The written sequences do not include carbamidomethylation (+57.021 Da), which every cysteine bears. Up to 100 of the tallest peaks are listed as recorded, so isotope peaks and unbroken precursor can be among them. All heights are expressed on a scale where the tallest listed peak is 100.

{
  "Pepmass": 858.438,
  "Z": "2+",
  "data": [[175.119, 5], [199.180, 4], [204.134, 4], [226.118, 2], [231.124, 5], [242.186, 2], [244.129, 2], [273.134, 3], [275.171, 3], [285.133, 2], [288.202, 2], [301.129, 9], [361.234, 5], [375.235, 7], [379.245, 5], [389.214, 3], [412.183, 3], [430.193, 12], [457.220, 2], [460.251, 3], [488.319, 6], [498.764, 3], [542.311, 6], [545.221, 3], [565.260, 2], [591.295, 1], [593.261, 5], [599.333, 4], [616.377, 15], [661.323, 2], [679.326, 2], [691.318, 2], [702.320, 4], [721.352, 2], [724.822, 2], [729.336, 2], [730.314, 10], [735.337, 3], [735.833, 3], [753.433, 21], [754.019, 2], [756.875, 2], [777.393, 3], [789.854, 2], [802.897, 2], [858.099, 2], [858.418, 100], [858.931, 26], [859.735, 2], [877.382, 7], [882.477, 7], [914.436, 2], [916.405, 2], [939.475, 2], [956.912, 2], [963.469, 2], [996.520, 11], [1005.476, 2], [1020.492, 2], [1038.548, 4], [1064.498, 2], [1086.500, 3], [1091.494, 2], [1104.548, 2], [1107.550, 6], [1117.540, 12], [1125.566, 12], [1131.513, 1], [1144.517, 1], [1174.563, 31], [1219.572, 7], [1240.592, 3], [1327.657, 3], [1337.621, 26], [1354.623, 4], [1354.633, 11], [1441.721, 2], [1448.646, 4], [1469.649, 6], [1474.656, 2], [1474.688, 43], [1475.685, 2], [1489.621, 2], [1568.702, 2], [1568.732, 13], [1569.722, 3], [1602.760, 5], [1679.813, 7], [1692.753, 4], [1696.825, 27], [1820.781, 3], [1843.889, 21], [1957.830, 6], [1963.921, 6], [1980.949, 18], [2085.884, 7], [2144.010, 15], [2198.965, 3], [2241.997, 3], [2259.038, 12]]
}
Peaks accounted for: 204.13 is y2 +GK; 275.17 is y3 +A; 389.21 is y4 +N; 460.25 is y5 +A; 591.30 is y6 +M; 777.39 is y8 +VS; 963.47 is y9 +W; 1020.49 is y10 +G; 1117.54 is y11 +P; 1174.56 is y12 +G; 1337.62 is y13 +Y; 1474.69 is y14 +H; 1602.76 is y15 +K; 242.19 is b2 +LK; 379.25 is b3 +H; 542.31 is b4 +Y; 599.33 is b5 +G; 939.48 is b8 +PGW; 1038.55 is b9 +V; 1125.57 is b10 +S; 1327.66 is b12 +MA; 1441.72 is b13 +N; 721.35 is b13^2; 756.88 is b14^2 +A; 729.34 is y14-NH3^2; 361.23 is b3-H2O; 1475.69 is y14+i
Suggested sequence: LKHYGPGWVSMANAGK
P(correct): 99%
Modifications: none
Elemental formula: C78H118N22O20S
Share of listed intensity explained: 27%
Backbone bonds with an ion: 14 of 15
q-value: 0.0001
Organism: Mus musculus

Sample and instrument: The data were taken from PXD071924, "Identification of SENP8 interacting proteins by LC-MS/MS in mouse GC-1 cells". Organism: Mus musculus. Conditions of this sample: strain: GC-1 spermatogonial cell line; material: cell lysate; genotype: Flag-SENP8 overexpression; extract: anti-Flag immunoprecipitation, in-gel digest. Proteolysis was carried out with trypsin. The instrument used was Orbitrap Fusion Lumos. The software merged each recognised isotope cluster into one peak at charge 1.